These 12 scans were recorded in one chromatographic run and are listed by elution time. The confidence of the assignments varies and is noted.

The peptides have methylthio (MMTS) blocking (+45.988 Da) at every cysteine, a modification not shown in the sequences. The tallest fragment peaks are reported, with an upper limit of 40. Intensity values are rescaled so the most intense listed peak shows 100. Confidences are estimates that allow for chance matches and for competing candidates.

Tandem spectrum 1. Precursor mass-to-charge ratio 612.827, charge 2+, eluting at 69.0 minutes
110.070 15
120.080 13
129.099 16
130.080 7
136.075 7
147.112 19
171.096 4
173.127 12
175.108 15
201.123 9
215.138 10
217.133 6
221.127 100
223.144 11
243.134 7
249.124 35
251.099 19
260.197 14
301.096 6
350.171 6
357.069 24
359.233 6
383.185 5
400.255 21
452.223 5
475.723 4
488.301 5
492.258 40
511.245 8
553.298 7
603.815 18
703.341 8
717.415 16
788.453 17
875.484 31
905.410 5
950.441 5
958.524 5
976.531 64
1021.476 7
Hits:
#1 TFTSATQEIVK | 98%
Interpreted peaks:
120.080	immonium F
147.112	y1
215.138	internal EI-28
221.127	a2
243.134	internal EI
249.124	b2
350.171	b3
553.298	y10-18^2
603.815	precursor-18^2
717.415	y6
788.453	y7
875.484	y8
958.524	y9-18
976.531	y9

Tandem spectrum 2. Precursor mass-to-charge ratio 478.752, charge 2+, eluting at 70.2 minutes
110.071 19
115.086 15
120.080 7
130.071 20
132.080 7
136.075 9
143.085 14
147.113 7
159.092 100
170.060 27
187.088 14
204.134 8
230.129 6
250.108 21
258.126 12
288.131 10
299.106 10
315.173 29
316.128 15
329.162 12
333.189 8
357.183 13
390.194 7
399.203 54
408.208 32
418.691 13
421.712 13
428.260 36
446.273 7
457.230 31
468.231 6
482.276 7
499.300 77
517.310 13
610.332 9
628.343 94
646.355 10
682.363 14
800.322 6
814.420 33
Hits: unknown

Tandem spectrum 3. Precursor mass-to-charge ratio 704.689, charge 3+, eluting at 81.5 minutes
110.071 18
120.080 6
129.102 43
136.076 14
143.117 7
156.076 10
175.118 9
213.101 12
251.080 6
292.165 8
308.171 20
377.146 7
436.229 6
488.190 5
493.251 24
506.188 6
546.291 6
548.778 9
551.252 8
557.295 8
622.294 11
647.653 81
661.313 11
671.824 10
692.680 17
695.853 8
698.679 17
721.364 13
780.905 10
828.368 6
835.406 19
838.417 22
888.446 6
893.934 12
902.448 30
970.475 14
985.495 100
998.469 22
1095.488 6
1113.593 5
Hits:
#1 GIHQDAVNYKPNLDELER as its M+1 isotope | 99%
Interpreted peaks:
110.071	immonium H
136.076	immonium Y
143.117	a2
175.118	y1
292.165	internal YK
308.171	b3
436.229	b4
493.251	y8^2
546.291	y4
551.252	b5
557.295	y9^2
622.294	b6
647.653	y16^3
661.313	y5
695.853	y11^2
698.679	precursor-17^3
721.364	b7
780.905	y13^2
835.406	b8
838.417	y14^2
888.446	y7
893.934	y15-17^2
902.448	y15^2
970.475	a9
985.495	y8
998.469	b9
1113.593	y9

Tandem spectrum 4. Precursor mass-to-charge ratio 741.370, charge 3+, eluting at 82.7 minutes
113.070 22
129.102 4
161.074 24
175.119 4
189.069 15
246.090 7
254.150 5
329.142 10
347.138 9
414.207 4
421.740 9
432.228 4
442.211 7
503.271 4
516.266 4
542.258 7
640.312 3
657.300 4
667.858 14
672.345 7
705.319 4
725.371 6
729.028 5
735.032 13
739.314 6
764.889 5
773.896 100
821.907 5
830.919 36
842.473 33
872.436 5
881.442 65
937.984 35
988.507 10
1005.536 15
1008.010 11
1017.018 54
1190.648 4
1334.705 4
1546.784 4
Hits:
#1 GMGTLTNPDGSGKYPEQTLVR as its M+1 isotope | 99%
Interpreted peaks:
161.074	a2
175.119	y1
189.069	b2
246.090	b3
347.138	b4
421.740	y7^2
442.211	b5-18
503.271	y8^2
542.258	internal PDGSGK
657.300	b7-18
667.858	y12^2
725.371	y13^2
735.032	precursor-18^3
764.889	y14-18^2
773.896	y14^2
821.907	y15-18^2
830.919	y15^2
842.473	y7
872.436	y16-18^2
881.442	y16^2
937.984	y17^2
988.507	y18^2
1005.536	y8
1008.010	y19-18^2
1017.018	y19^2
1190.648	y10
1334.705	y12
1546.784	y14

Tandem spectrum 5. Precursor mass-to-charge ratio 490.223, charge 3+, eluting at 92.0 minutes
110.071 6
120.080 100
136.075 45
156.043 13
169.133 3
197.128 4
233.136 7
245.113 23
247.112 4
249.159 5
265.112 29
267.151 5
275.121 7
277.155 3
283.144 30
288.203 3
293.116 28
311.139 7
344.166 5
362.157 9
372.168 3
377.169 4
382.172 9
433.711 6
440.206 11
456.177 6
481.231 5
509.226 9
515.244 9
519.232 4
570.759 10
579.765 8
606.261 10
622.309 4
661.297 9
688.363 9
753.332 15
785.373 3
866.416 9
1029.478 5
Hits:
#1 FYEYLFSHHPE | 99%
Interpreted peaks:
110.071	immonium H
120.080	immonium F
136.075	immonium Y
245.113	y2
249.159	internal YL-28
277.155	internal YL
283.144	a2
311.139	b2
362.157	internal SHH
372.168	internal FSH
377.169	y6^2
382.172	y3
433.711	y7^2
456.177	internal YEY
509.226	internal FSHH
515.244	y8^2
519.232	y4
570.759	y9-18^2
579.765	y9^2
606.261	y5
661.297	b10^2
753.332	y6
866.416	y7
1029.478	y8

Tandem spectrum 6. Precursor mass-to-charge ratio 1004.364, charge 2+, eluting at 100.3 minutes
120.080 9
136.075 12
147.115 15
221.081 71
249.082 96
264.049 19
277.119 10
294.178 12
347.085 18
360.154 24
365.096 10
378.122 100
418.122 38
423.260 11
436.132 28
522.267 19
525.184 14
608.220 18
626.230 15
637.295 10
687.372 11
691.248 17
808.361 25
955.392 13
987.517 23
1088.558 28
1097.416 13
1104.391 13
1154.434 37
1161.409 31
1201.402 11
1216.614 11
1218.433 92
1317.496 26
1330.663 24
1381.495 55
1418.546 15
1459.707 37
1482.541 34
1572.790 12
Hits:
#1 CVEFTYGGCM(+15.99)GNDNNFK as its M+1 isotope | 99%
Interpreted peaks:
120.080	immonium F
136.075	immonium Y
147.115	y1
221.081	a2
264.049	internal GGC
277.119	internal EF
294.178	y2
522.267	y4
525.184	b4
608.220	b5-18
626.230	b5
637.295	y5
691.248	y12^2
808.361	y7
955.392	y8
1097.416	y10-64
1104.391	y9
1154.434	y11-64
1161.409	y10
1201.402	y11-17
1218.433	y11
1317.496	y12-64
1381.495	y12
1418.546	y13-64
1482.541	y13

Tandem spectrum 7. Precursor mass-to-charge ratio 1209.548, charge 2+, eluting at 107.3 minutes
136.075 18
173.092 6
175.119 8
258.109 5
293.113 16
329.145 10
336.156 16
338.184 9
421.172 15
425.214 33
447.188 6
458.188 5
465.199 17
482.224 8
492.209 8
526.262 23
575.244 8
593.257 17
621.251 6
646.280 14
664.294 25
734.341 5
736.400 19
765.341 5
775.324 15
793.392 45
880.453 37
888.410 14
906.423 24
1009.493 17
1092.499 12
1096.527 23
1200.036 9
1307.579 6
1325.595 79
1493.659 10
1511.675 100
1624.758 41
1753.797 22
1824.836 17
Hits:
#1 TAYEQAELWDNSESGPLTSYR as its M+1 isotope | 99%
Interpreted peaks:
136.075	immonium Y
173.092	b2
175.119	y1
258.109	internal EQ
293.113	internal YE
329.145	internal EQA
336.156	b3
338.184	y2
421.172	internal YEQ
425.214	y3
447.188	b4-18
458.188	internal EQAE
465.199	b4
492.209	internal AYEQ
526.262	y4
575.244	b5-18
593.257	b5
646.280	b6-18
664.294	b6
736.400	y6
775.324	b7-18
880.453	y8
888.410	b8-18
906.423	b8
1009.493	y9
1092.499	b9
1096.527	y10
1200.036	precursor-18^2
1307.579	y12-18
1325.595	y12
1493.659	y13-18
1511.675	y13
1624.758	y14
1753.797	y15
1824.836	y16

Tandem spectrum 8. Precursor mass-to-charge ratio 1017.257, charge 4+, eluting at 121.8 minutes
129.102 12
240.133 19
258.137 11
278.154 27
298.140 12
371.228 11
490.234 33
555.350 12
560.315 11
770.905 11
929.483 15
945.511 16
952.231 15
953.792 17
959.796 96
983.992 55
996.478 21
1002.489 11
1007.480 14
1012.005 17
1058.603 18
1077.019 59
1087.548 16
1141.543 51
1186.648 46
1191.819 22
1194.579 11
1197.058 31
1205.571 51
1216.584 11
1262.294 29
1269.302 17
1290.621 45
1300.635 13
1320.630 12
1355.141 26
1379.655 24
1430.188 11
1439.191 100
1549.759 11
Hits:
#1 EKPTFITQLQPAEGLQEGEPIHLEATFEPARDPDMK as its M+3 isotope | 90%
Interpreted peaks:
129.102	y1-18
240.133	b2-18
278.154	y2
298.140	internal PAE
490.234	y4
770.905	b14^2
945.511	b8
952.231	y34^4
959.796	y26^3
983.992	y17^2
1002.489	y27^3
1012.005	precursor-18^4
1058.603	b9
1077.019	y19^2
1141.543	y20^2
1186.648	b10
1197.058	y21-17^2
1205.571	y10
1269.302	y34^3
1290.621	y23^2
1355.141	y24^2
1430.188	y26-18^2
1439.191	y26^2

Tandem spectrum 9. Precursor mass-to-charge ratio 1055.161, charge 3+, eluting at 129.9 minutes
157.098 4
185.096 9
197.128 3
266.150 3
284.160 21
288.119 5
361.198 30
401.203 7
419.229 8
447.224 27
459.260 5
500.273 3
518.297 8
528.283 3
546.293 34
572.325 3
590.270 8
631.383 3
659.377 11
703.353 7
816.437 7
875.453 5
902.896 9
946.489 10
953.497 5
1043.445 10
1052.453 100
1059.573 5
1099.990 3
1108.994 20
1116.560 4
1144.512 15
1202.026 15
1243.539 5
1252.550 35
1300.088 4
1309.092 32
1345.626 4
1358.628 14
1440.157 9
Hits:
#1 SPVYVITDALPSDGSEADNDYHLINDWR as its M+1 isotope | 99%
Interpreted peaks:
157.098	a2
197.128	internal PV
266.150	b3-18
284.160	b3
288.119	internal TDA
361.198	y2
401.203	internal ITDA
419.229	a4
447.224	b4
459.260	internal PVYV
518.297	a5
528.283	b5-18
546.293	b5
590.270	y4
631.383	a6
659.377	b6
703.353	y5
816.437	y6
875.453	b8
902.896	y15^2
946.489	b9
953.497	y7
1043.445	y18-18^2
1052.453	y18^2
1059.573	b10
1099.990	y19-18^2
1108.994	y19^2
1116.560	y8
1144.512	y20^2
1202.026	y21^2
1243.539	y22-18^2
1252.550	y22^2
1300.088	y23-18^2
1309.092	y23^2
1345.626	y10
1358.628	y24^2
1440.157	y25^2

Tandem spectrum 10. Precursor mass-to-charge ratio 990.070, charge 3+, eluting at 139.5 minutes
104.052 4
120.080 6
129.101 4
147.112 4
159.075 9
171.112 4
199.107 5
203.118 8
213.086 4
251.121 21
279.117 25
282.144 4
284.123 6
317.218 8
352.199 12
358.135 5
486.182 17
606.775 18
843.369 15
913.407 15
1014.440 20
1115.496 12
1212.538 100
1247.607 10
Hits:
#1 FMCPDASDPLMGSNNEPTTCGAGFDGLK as its M+1 isotope | 85%
Interpreted peaks:
104.052	immonium M
120.080	immonium F
129.101	y1-18
147.112	y1
171.112	internal GL
199.107	internal PT
213.086	internal PD
251.121	a2
279.117	b2
284.123	internal PDA
317.218	y3
358.135	internal NNE
486.182	internal PDASD
606.775	y12^2
913.407	y9
1014.440	y10
1115.496	y11
1212.538	y12

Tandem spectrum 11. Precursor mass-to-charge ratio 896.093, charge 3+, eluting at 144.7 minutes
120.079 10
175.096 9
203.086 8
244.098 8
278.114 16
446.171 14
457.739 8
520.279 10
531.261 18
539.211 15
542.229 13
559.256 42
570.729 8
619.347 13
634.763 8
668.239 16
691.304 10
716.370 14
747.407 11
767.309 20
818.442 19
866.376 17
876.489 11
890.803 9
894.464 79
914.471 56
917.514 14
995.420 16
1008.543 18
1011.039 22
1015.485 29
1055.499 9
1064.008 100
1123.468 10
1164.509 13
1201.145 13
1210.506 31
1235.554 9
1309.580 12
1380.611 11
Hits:
#1 AMENLPPPEVVQAVSQEVVEDQCK as its M+1 isotope | 99%
Interpreted peaks:
203.086	b2
446.171	b4
520.279	internal PPPEV
531.261	a5
542.229	b5-17
559.256	b5
619.347	internal PPPEVV
668.239	y5
767.309	y6
866.376	y7
995.420	y8
1015.485	y18^2
1055.499	y19-17^2
1064.008	y19^2
1210.506	y10
1309.580	y11
1380.611	y12

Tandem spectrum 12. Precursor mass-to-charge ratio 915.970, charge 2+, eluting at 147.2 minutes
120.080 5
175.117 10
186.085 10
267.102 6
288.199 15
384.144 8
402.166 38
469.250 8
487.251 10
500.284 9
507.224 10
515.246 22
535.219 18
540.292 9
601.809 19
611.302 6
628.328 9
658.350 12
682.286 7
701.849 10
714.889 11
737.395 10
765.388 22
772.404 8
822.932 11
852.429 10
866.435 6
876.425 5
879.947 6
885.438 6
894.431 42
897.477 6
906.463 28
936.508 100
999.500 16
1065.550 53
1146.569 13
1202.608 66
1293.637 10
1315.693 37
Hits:
#1 ANTDILHEPWLAFFR as its M+1 isotope | 99%
Interpreted peaks:
120.080	immonium F
175.117	y1
186.085	b2
469.250	y3
487.251	a5
515.246	b5
540.292	y4
601.809	y9^2
611.302	b6-17
628.328	b6
658.350	y10^2
714.889	y11^2
737.395	a7
765.388	b7
772.404	y12^2
822.932	y13^2
866.435	a8
876.425	b8-18
879.947	y14^2
894.431	b8
906.463	precursor-18^2
936.508	y7
1065.550	y8
1202.608	y9
1315.693	y10

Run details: Biological source: Heligmosomoides polygyrus bakeri. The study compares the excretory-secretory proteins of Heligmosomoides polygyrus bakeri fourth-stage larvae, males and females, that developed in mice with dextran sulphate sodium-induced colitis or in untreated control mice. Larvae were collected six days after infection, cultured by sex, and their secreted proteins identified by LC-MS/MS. Proteolysis was carried out with trypsin. Instrument used: LTQ Orbitrap Elite.